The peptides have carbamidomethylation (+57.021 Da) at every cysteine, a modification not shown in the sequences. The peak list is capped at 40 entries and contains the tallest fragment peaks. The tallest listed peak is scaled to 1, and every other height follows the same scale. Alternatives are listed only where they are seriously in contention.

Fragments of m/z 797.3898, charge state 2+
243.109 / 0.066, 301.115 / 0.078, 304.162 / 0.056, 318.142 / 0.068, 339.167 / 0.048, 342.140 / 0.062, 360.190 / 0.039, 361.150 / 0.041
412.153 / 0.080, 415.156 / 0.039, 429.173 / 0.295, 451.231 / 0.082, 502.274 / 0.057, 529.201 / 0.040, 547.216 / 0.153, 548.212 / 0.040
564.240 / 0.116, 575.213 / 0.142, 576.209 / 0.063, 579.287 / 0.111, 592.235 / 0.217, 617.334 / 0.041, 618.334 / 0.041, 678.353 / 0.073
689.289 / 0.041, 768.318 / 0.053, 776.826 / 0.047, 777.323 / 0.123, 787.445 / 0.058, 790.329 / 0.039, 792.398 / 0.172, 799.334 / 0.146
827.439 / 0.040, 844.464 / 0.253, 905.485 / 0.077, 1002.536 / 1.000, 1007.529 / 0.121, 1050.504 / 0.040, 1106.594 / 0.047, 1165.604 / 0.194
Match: DANQYPINVQFER
Match confidence: high, 99%
Theoretical neutral mass: 1592.7583 Da
Bonds covered: 9 of 12
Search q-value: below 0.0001
Neutral mass: 1592.765 Da
Residues the ladder does not order: D1-N3, E12-R13
Peak annotations: 243.109: NQ internal | 301.115: b(3) | 304.162: y(2) | 429.173: b(4) | 451.231: y(3) | 564.240: a(5) | 575.213: b(5)-NH3 | 579.287: y(4) | 592.235: b(5) | 678.353: y(5) | 689.289: b(6) | 792.398: y(6) | 905.485: y(7) | 1002.536: y(8) | 1165.604: y(9)

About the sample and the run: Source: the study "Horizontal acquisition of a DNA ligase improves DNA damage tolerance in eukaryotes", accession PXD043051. The origin of the sample is Adineta vaga. Recorded for this sample: material: whole animal soluble protein extract. Proteins were subjected to digestion with trypsin. The measurements were made on timsTOF Pro.